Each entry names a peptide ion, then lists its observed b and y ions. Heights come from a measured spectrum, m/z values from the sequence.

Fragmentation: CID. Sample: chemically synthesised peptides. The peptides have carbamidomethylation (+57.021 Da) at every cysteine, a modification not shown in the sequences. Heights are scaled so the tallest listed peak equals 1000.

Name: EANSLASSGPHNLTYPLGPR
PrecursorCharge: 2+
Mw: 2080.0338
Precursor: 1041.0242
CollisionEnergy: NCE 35
data:
  - productMz: 315.130
    int: 10
    annotation: "b3"
  - productMz: 329.193
    int: 80
    annotation: "y3"
  - productMz: 402.162
    int: 20
    annotation: "b4"
  - productMz: 442.277
    int: 40
    annotation: "y4"
  - productMz: 515.246
    int: 30
    annotation: "b5"
  - productMz: 539.330
    int: 1000
    annotation: "y5"
  - productMz: 584.317
    int: 40
    annotation: "y10++"
  - productMz: 586.283
    int: 40
    annotation: "b6"
  - productMz: 632.844
    int: 20
    annotation: "y11++"
  - productMz: 639.807
    int: 10
    annotation: "b13++"
  - productMz: 661.354
    int: 20
    annotation: "y12++"
  - productMz: 673.315
    int: 30
    annotation: "b7"
  - productMz: 690.331
    int: 20
    annotation: "b14++"
  - productMz: 702.393
    int: 490
    annotation: "y6"
  - productMz: 704.870
    int: 40
    annotation: "y13++"
  - productMz: 748.386
    int: 200
    annotation: "y14++"
  - productMz: 760.347
    int: 50
    annotation: "b8"
  - productMz: 783.905
    int: 220
    annotation: "y15++"
  - productMz: 803.441
    int: 520
    annotation: "y7"
  - productMz: 817.369
    int: 50
    annotation: "b9"
  - productMz: 820.389
    int: 10
    annotation: "b16++"
  - productMz: 840.447
    int: 110
    annotation: "y16++"
  - productMz: 883.963
    int: 190
    annotation: "y17++"
  - productMz: 905.442
    int: 20
    annotation: "b18++"
  - productMz: 914.421
    int: 100
    annotation: "b10"
  - productMz: 916.525
    int: 410
    annotation: "y8"
  - productMz: 940.984
    int: 170
    annotation: "y18++"
  - productMz: 976.503
    int: 110
    annotation: "y19++"
  - productMz: 1030.568
    int: 420
    annotation: "y9"
  - productMz: 1051.480
    int: 100
    annotation: "b11"
  - productMz: 1165.523
    int: 200
    annotation: "b12"
  - productMz: 1167.627
    int: 90
    annotation: "y10"
  - productMz: 1264.680
    int: 540
    annotation: "y11"
  - productMz: 1278.607
    int: 240
    annotation: "b13"
  - productMz: 1321.701
    int: 620
    annotation: "y12"
  - productMz: 1379.655
    int: 220
    annotation: "b14"
  - productMz: 1408.733
    int: 380
    annotation: "y13"
  - productMz: 1495.765
    int: 480
    annotation: "y14"
  - productMz: 1542.718
    int: 460
    annotation: "b15"
  - productMz: 1566.802
    int: 260
    annotation: "y15"
  - productMz: 1679.886
    int: 30
    annotation: "y16"
  - productMz: 1752.855
    int: 90
    annotation: "b17"
  - productMz: 1809.877
    int: 30
    annotation: "b18"

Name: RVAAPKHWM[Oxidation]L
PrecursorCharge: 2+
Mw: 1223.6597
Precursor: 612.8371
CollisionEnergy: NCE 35
data:
  - productMz: 279.137
    int: 83
    annotation: "y2"
  - productMz: 327.214
    int: 125
    annotation: "b3"
  - productMz: 380.732
    int: 42
    annotation: "b7++"
  - productMz: 398.251
    int: 417
    annotation: "b4"
  - productMz: 465.217
    int: 417
    annotation: "y3"
  - productMz: 473.772
    int: 1000
    annotation: "b8++"
  - productMz: 547.290
    int: 792
    annotation: "b9++"
  - productMz: 602.276
    int: 458
    annotation: "y4"
  - productMz: 623.399
    int: 958
    annotation: "b6"
  - productMz: 760.458
    int: 833
    annotation: "b7"
  - productMz: 827.423
    int: 292
    annotation: "y6"
  - productMz: 898.460
    int: 42
    annotation: "y7"
  - productMz: 946.537
    int: 208
    annotation: "b8"
  - productMz: 1068.566
    int: 42
    annotation: "y9"

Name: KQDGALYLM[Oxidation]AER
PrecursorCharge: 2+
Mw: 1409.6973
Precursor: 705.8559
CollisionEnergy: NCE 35
data:
  - productMz: 372.188
    int: 438
    annotation: "b3"
  - productMz: 375.199
    int: 125
    annotation: "y3"
  - productMz: 500.246
    int: 125
    annotation: "b5"
  - productMz: 522.234
    int: 188
    annotation: "y4"
  - productMz: 577.779
    int: 125
    annotation: "y10++"
  - productMz: 613.330
    int: 312
    annotation: "b6"
  - productMz: 635.318
    int: 438
    annotation: "y5"
  - productMz: 641.808
    int: 500
    annotation: "y11++"
  - productMz: 776.394
    int: 188
    annotation: "b7"
  - productMz: 798.381
    int: 625
    annotation: "y6"
  - productMz: 889.478
    int: 125
    annotation: "b8"
  - productMz: 911.466
    int: 375
    annotation: "y7"
  - productMz: 982.503
    int: 125
    annotation: "y8"
  - productMz: 1036.513
    int: 62
    annotation: "b9"
  - productMz: 1039.524
    int: 1000
    annotation: "y9"
  - productMz: 1154.551
    int: 688
    annotation: "y10"
  - productMz: 1236.593
    int: 188
    annotation: "b11"
  - productMz: 1282.610
    int: 312
    annotation: "y11"

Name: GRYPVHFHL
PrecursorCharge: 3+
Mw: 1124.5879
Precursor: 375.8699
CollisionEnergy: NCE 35
data:
  - productMz: 132.102
    int: 90
    annotation: "y1"
  - productMz: 214.130
    int: 200
    annotation: "b2"
  - productMz: 237.627
    int: 50
    annotation: "b4++"
  - productMz: 269.161
    int: 100
    annotation: "y2"
  - productMz: 277.148
    int: 310
    annotation: "y4++"
  - productMz: 287.161
    int: 20
    annotation: "b5++"
  - productMz: 355.690
    int: 150
    annotation: "b6++"
  - productMz: 377.193
    int: 10
    annotation: "b3"
  - productMz: 416.229
    int: 200
    annotation: "y3"
  - productMz: 429.224
    int: 70
    annotation: "b7++"
  - productMz: 456.740
    int: 30
    annotation: "y7++"
  - productMz: 474.246
    int: 20
    annotation: "b4"
  - productMz: 497.754
    int: 1000
    annotation: "b8++"
  - productMz: 534.791
    int: 30
    annotation: "y8++"
  - productMz: 553.288
    int: 290
    annotation: "y4"
  - productMz: 573.314
    int: 220
    annotation: "b5"
  - productMz: 652.357
    int: 10
    annotation: "y5"
  - productMz: 710.373
    int: 30
    annotation: "b6"
  - productMz: 857.442
    int: 70
    annotation: "b7"

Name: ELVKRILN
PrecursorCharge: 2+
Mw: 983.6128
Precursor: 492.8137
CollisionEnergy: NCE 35
data:
  - productMz: 243.134
    int: 375
    annotation: "b2"
  - productMz: 246.145
    int: 125
    annotation: "y2"
  - productMz: 322.216
    int: 250
    annotation: "y5++"
  - productMz: 371.750
    int: 1000
    annotation: "y6++"
  - productMz: 426.787
    int: 625
    annotation: "b7++"
  - productMz: 428.292
    int: 875
    annotation: "y7++"
  - productMz: 470.297
    int: 375
    annotation: "b4"
  - productMz: 515.330
    int: 375
    annotation: "y4"
  - productMz: 626.398
    int: 250
    annotation: "b5"
  - productMz: 643.425
    int: 750
    annotation: "y5"
  - productMz: 739.482
    int: 250
    annotation: "b6"
  - productMz: 742.493
    int: 625
    annotation: "y6"
  - productMz: 852.567
    int: 125
    annotation: "b7"

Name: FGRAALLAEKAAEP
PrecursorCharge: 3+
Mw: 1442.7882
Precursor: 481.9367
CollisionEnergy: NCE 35
data:
  - productMz: 245.113
    int: 10
    annotation: "y2"
  - productMz: 358.185
    int: 30
    annotation: "y7++"
  - productMz: 365.224
    int: 80
    annotation: "b7++"
  - productMz: 387.187
    int: 30
    annotation: "y4"
  - productMz: 400.742
    int: 70
    annotation: "b8++"
  - productMz: 414.727
    int: 20
    annotation: "y8++"
  - productMz: 465.264
    int: 20
    annotation: "b9++"
  - productMz: 515.282
    int: 20
    annotation: "y5"
  - productMz: 529.311
    int: 20
    annotation: "b10++"
  - productMz: 564.830
    int: 10
    annotation: "b11++"
  - productMz: 600.348
    int: 150
    annotation: "b12++"
  - productMz: 616.357
    int: 30
    annotation: "b6"
  - productMz: 644.325
    int: 40
    annotation: "y6"
  - productMz: 664.870
    int: 1000
    annotation: "b13++"
  - productMz: 715.362
    int: 60
    annotation: "y7"
  - productMz: 729.441
    int: 40
    annotation: "b7"
  - productMz: 800.478
    int: 10
    annotation: "b8"
  - productMz: 929.520
    int: 20
    annotation: "b9"

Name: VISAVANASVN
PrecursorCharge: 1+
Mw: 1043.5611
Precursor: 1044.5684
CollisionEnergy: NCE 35
data:
  - productMz: 470.297
    int: 26
    annotation: "b5"
  - productMz: 504.241
    int: 53
    annotation: "y5"
  - productMz: 541.334
    int: 53
    annotation: "b6"
  - productMz: 575.278
    int: 132
    annotation: "y6"
  - productMz: 655.377
    int: 79
    annotation: "b7"
  - productMz: 674.347
    int: 53
    annotation: "y7"
  - productMz: 726.414
    int: 553
    annotation: "b8"
  - productMz: 745.384
    int: 53
    annotation: "y8"
  - productMz: 813.446
    int: 368
    annotation: "b9"
  - productMz: 832.416
    int: 105
    annotation: "y9"
  - productMz: 912.515
    int: 1000
    annotation: "b10"

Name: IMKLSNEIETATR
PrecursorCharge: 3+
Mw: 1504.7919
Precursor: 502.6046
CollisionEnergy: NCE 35
data:
  - productMz: 175.119
    int: 20
    annotation: "y1"
  - productMz: 224.629
    int: 20
    annotation: "y4++"
  - productMz: 243.659
    int: 50
    annotation: "b4++"
  - productMz: 245.132
    int: 90
    annotation: "b2"
  - productMz: 276.167
    int: 90
    annotation: "y2"
  - productMz: 289.151
    int: 20
    annotation: "y5++"
  - productMz: 344.197
    int: 20
    annotation: "b6++"
  - productMz: 345.693
    int: 90
    annotation: "y6++"
  - productMz: 347.204
    int: 140
    annotation: "y3"
  - productMz: 373.227
    int: 60
    annotation: "b3"
  - productMz: 408.718
    int: 190
    annotation: "b7++"
  - productMz: 448.251
    int: 510
    annotation: "y4"
  - productMz: 465.260
    int: 550
    annotation: "b8++"
  - productMz: 467.235
    int: 90
    annotation: "y8++"
  - productMz: 486.311
    int: 60
    annotation: "b4"
  - productMz: 529.781
    int: 260
    annotation: "b9++"
  - productMz: 567.293
    int: 40
    annotation: "y10++"
  - productMz: 573.343
    int: 70
    annotation: "b5"
  - productMz: 577.294
    int: 1000
    annotation: "y5"
  - productMz: 580.305
    int: 80
    annotation: "b10++"
  - productMz: 615.824
    int: 20
    annotation: "b11++"
  - productMz: 631.341
    int: 500
    annotation: "y11++"
  - productMz: 687.386
    int: 80
    annotation: "b6"
  - productMz: 690.378
    int: 110
    annotation: "y6"
  - productMz: 696.861
    int: 340
    annotation: "y12++"
  - productMz: 816.428
    int: 400
    annotation: "b7"
  - productMz: 819.421
    int: 30
    annotation: "y7"
  - productMz: 929.512
    int: 80
    annotation: "b8"
  - productMz: 1058.555
    int: 20
    annotation: "b9"

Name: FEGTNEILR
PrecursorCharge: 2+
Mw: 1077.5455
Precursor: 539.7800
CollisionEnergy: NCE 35
data:
  - productMz: 175.119
    int: 50
    annotation: "y1"
  - productMz: 277.118
    int: 360
    annotation: "b2"
  - productMz: 288.203
    int: 90
    annotation: "y2"
  - productMz: 334.140
    int: 40
    annotation: "b3"
  - productMz: 401.287
    int: 90
    annotation: "y3"
  - productMz: 435.187
    int: 40
    annotation: "b4"
  - productMz: 466.246
    int: 40
    annotation: "y8++"
  - productMz: 530.330
    int: 510
    annotation: "y4"
  - productMz: 644.373
    int: 110
    annotation: "y5"
  - productMz: 678.273
    int: 20
    annotation: "b6"
  - productMz: 745.420
    int: 50
    annotation: "y6"
  - productMz: 791.357
    int: 20
    annotation: "b7"
  - productMz: 802.442
    int: 1000
    annotation: "y7"
  - productMz: 904.441
    int: 30
    annotation: "b8"
  - productMz: 931.484
    int: 30
    annotation: "y8"

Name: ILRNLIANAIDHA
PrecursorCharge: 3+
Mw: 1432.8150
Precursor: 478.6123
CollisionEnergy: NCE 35
data:
  - productMz: 227.114
    int: 85
    annotation: "y2"
  - productMz: 228.116
    int: 34
    annotation: "y4++"
  - productMz: 249.163
    int: 34
    annotation: "b4++"
  - productMz: 263.635
    int: 17
    annotation: "y5++"
  - productMz: 305.705
    int: 169
    annotation: "b5++"
  - productMz: 320.656
    int: 186
    annotation: "y6++"
  - productMz: 342.141
    int: 288
    annotation: "y3"
  - productMz: 356.175
    int: 203
    annotation: "y7++"
  - productMz: 362.247
    int: 729
    annotation: "b6++"
  - productMz: 383.277
    int: 203
    annotation: "b3"
  - productMz: 397.766
    int: 237
    annotation: "b7++"
  - productMz: 412.717
    int: 136
    annotation: "y8++"
  - productMz: 455.225
    int: 1000
    annotation: "y4"
  - productMz: 469.259
    int: 661
    annotation: "y9++"
  - productMz: 490.306
    int: 237
    annotation: "b9++"
  - productMz: 497.319
    int: 51
    annotation: "b4"
  - productMz: 526.262
    int: 305
    annotation: "y5"
  - productMz: 546.848
    int: 68
    annotation: "b10++"
  - productMz: 604.331
    int: 169
    annotation: "y11++"
  - productMz: 610.404
    int: 441
    annotation: "b5"
  - productMz: 640.305
    int: 491
    annotation: "y6"
  - productMz: 660.873
    int: 51
    annotation: "y12++"
  - productMz: 672.891
    int: 102
    annotation: "b12++"
  - productMz: 711.342
    int: 813
    annotation: "y7"
  - productMz: 723.488
    int: 288
    annotation: "b6"
  - productMz: 794.525
    int: 136
    annotation: "b7"
  - productMz: 824.426
    int: 51
    annotation: "y8"